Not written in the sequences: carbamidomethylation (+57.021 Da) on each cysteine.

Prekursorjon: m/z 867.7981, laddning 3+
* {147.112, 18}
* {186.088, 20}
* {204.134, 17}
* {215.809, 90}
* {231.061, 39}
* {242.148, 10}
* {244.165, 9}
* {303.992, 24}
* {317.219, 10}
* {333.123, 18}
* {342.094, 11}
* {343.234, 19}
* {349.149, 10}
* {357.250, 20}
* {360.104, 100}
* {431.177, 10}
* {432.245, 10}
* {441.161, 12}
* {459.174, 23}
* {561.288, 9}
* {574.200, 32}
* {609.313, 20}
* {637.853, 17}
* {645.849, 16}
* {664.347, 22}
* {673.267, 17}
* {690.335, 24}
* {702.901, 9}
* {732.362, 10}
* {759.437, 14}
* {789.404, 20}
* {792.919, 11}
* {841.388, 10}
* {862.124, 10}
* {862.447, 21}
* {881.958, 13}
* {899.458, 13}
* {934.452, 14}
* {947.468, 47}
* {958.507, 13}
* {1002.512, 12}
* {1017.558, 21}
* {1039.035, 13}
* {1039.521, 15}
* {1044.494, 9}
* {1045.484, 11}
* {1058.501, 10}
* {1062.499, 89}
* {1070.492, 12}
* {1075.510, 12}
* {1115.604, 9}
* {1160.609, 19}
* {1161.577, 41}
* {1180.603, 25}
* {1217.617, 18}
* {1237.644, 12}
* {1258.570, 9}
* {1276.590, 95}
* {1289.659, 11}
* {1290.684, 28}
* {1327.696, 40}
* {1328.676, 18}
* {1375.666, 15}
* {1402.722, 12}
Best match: KISELDAFLKEPDLNEANLSNLK
ID confidence: 90%
Elemental formula: C115H189N29O39; Theoretical neutral mass: 2600.3697 Da; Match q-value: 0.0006; Source protein: Proteasome activator complex subunit 1 (PSME1, Q4U5R3); Species: Bos taurus; Stretches of unproven order: K1-I2, S3-D6, A7-L9, K10-E11, P12-D13, N15-E16, A17-L22
Labelled peaks:
mz,ion
147.112,y1+
759.437,y7+
1002.512,y9+
1115.604,y10+
1327.696,y12+
664.347,y12++
792.919,y14++
958.507,y17++
1180.603,y21++
1017.558,b9+
637.853,b11++
862.124,p-NH3+++
Further peaks fit a co-eluting peptide: M[+15.9949]GQLEGWQVFAEPKV [z=2] - b3+ 333.123, y3+ 343.234, b9+ 1045.484, y10+ 1160.609, y11+ 1289.659

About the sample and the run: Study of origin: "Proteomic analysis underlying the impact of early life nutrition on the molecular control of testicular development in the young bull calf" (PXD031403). This sample is of Bos taurus origin. Sample details: material: testes parenchyma. Proteins were digested with trypsin. Fragment spectra were generated by HCD and measured on Q Exactive.